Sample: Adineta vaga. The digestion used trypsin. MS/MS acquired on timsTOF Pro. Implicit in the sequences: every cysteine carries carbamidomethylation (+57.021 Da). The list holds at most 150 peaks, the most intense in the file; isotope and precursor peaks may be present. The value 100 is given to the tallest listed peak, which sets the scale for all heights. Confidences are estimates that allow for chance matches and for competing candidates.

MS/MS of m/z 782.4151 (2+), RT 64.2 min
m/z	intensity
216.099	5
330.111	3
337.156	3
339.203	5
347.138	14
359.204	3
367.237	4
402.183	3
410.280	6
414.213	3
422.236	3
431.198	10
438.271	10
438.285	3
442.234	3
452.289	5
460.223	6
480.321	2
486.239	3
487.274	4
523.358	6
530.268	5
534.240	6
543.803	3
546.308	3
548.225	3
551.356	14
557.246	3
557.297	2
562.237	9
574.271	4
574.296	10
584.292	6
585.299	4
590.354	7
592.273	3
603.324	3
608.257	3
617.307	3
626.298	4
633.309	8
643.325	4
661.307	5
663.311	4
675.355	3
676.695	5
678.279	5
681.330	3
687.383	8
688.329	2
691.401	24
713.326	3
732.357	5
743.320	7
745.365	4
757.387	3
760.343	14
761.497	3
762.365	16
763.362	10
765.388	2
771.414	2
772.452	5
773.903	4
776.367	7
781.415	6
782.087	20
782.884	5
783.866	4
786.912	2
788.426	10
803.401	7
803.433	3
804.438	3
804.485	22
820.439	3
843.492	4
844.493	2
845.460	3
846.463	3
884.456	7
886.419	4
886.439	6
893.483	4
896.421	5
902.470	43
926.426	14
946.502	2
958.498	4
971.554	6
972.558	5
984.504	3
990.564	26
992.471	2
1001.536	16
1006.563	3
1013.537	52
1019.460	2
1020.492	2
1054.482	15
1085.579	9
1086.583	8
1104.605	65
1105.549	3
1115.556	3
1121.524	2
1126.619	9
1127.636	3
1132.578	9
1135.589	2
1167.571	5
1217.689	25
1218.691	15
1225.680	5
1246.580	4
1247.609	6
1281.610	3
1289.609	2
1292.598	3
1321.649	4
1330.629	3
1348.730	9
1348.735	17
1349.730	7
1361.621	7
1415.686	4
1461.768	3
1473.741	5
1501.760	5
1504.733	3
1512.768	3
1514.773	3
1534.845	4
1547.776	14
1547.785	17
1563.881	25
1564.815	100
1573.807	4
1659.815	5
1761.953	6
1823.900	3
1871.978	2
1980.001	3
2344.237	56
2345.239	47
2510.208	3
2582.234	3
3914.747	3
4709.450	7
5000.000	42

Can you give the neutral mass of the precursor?
The value is 1562.816 Da, the product of (m/z − 1.00728) and 2.

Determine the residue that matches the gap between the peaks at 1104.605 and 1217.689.
The residue matching the gap of 113.084 is leucine or isoleucine (L/I), residue mass 113.084.

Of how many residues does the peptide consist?
13 residues.

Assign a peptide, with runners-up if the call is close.
* TNMINWITSEVKK 99%

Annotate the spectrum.
216.099 = b2, 330.111 = b3-NH3, 347.138 = b3, 414.213 = int(INW), 460.223 = b4, 487.274 = y8-NH3++, 543.803 = y9-H2O++, 557.246 = b5-NH3, 574.271 = b5, 590.354 = y5, 691.401 = y6, 743.320 = b6-NH3, 760.343 = b6, 773.903 = parent-NH3++, 804.485 = y7, 990.564 = y8, 1104.605 = y9, 1217.689 = y10, 1218.691 = y10 iso1, 1289.609 = b11, 1348.730 = y11, 1349.730 = y11 iso1
Likely interfering peptide: ALMDMVNTINTSPR, 2+, precursor 781.89. Ions: 359.204 = y3, 431.198 = b4, 562.237 = b5, 574.296 = y5, 661.307 = b6, 687.383 = y6, 788.426 = y7, 902.470 = y8, 1001.536 = y9, 1132.578 = y10, 1247.609 = y11